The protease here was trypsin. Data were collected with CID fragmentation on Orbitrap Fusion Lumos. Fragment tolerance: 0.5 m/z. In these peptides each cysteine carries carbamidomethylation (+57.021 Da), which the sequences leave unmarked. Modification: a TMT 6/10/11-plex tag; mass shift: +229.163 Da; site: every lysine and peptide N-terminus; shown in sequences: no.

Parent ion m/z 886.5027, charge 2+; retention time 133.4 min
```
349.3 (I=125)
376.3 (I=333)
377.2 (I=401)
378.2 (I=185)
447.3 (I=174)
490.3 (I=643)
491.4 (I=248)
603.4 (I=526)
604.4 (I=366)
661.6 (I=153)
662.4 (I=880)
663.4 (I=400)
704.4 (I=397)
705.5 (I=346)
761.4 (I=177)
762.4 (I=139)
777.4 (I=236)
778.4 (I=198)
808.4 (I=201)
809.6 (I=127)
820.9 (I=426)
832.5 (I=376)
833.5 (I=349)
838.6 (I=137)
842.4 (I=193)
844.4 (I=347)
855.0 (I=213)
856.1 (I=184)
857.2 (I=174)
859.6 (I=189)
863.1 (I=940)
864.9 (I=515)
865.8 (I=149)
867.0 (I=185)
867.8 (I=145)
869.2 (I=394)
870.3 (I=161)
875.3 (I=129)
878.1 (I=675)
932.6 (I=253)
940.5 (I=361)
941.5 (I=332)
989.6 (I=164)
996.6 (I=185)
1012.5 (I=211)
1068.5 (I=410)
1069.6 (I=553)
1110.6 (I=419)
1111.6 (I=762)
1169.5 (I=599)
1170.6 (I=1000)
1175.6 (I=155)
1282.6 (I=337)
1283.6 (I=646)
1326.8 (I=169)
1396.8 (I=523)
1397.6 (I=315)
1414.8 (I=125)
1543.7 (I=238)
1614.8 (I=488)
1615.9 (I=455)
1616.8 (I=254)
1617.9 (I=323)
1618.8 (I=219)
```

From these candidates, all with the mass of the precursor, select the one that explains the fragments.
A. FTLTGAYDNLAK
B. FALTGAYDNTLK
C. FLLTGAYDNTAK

Best fit: C
b and y ions with a match: 5 for A, 9 for B and 16 for C.

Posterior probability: 0.99
Ion assignments: 376.3 = y1+, 447.3 = y2+, 662.4 = y4+, 777.4 = y5+, 940.5 = y6+, 1068.5 = y8+, 1169.5 = y9+, 1282.6 = y10+, 377.2 = b1+, 490.3 = b2+, 603.4 = b3+, 704.4 = b4+, 761.4 = b5+, 832.5 = b6+, 1110.6 = b8+, 1396.8 = b11+, 349.3 = a1+, 491.4 = b2+ M+1, 663.4 = y4+ M+1, 1397.6 = b11+ M+1